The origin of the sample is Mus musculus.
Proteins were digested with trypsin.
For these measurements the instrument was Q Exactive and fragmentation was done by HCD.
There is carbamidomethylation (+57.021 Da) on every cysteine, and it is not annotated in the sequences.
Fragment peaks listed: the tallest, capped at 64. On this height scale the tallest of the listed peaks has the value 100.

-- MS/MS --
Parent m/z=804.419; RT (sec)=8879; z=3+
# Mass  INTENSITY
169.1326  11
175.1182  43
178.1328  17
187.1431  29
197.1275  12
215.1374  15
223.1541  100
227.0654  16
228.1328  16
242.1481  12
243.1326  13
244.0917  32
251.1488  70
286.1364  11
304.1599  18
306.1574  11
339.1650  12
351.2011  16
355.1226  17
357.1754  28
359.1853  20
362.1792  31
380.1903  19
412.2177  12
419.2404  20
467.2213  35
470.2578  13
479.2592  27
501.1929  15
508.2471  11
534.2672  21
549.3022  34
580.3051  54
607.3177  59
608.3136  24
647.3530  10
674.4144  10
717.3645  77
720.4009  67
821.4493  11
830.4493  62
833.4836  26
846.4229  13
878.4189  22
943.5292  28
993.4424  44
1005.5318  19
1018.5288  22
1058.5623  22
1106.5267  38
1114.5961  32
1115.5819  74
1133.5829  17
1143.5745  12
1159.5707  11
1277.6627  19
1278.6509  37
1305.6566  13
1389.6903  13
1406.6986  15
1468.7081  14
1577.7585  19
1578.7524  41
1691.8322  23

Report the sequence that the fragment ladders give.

Precursor: m/z 804.419; charge: 3+; neutral mass: 2410.235 Da.

y-ion ladder, read starting at the C-terminus, from H2O plus a proton (19.018):
y1 175.1182: +156.1004 = R
y2 304.1599: +129.0417 = E
y3 467.2213: +163.0614 = Y
y4 580.3051: +113.0838 = L/I
y5 717.3645: +137.0594 = H
y6 830.4493: +113.0848 = L/I
y7 943.5292: +113.0799 = L/I
y8 1058.5623: +115.0331 = perhaps D
y9 1115.5819: +57.0196 = G
y10 1278.6509: +163.0690 = Y
y11 1406.6986: +128.0477 = Q
y13 1578.7524: +172.0538 = a gap that fits D + G (order open)
y14 1691.8322: +113.0798 = L/I
From the last y ion to the whole peptide (MH+): 719.41 = a gap (residues unknown)

Here is the b series, read from the N-terminus and starting from a proton (1.007):
b2 251.1488: +250.1415 = a gap that fits H + L/I (order open)
b3 380.1903: +129.0415 = E
b4 479.2592: +99.0689 = V
b5 607.3177: +128.0585 = Q
b6 720.4009: +113.0832 = L/I
b7 833.4836: +113.0827 = L/I
b9 1005.5318: +172.0482 = a gap that fits D + G (order open)
b10 1133.5829: +128.0511 = Q
b? 1468.7081: +335.1252 = a gap (residues unknown)

What the steps support is [gap 250.1415]EVQLL[gap 172.0482]QYG[gap 115.0331]LLHLYER; they leave the rest open. Each L may be isoleucine.

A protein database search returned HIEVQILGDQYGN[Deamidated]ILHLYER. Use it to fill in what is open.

250.1415: HI, 250.143 by calculation
172.0482: GD, 172.048 by calculation
115.0331: N[Deamidated], 115.027 by calculation
Peptide mass: 2410.228 Da (calculated).

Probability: 0.99
Labelled peaks: y1 = 175.12, int. IE-28 = 215.14, a2 = 223.15, int. VQ = 228.13, int. QI = 242.15, int. IE = 243.13, int. DQ = 244.09, b2 = 251.15, int. LGD = 286.14, y2 = 304.16, int. EVQ-18 = 339.17, int. EVQ = 357.18, y5^2 = 359.19, b3-18 = 362.18, b3 = 380.19, y3 = 467.22, int. IEVQ = 470.26, b4 = 479.26, y4 = 580.31, b5 = 607.32, y5 = 717.36, b6 = 720.40, y6 = 830.45, b7 = 833.48, y14^2 = 846.42, y7 = 943.53, b9 = 1005.53, y8 = 1058.56, y9 = 1115.58, b10 = 1133.58, y10 = 1278.65, y11 = 1406.70, b13 = 1468.71, y13 = 1578.75, y14 = 1691.83